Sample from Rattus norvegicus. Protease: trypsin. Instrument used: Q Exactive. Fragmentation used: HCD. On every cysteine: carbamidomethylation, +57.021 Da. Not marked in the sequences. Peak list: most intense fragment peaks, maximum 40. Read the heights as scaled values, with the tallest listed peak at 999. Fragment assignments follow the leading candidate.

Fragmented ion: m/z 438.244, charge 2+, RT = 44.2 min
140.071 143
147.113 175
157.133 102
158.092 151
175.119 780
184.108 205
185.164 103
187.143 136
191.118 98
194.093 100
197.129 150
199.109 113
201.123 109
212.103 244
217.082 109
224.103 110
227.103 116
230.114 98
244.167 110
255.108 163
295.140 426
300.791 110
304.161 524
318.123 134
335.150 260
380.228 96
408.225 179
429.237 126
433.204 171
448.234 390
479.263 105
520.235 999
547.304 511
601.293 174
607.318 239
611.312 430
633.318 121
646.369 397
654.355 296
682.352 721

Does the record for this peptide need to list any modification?
No, none to report.

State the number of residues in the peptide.
Its length is 7 residues.

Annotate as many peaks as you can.
y1 175.119; y2 335.150; y3 448.234; y4 547.304; y5 646.369; b2 230.114; y1-NH3 158.092; y2-NH3 318.123; b2-H2O 212.103; prec-H2O^2 429.237

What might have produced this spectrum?
- QTVVICR (confidence 99%)
Likely also present: IDRPEAISEER [z=3] - y2 304.161; y3 433.204; y4 520.235; b5 611.312; y5 633.318; b6 682.352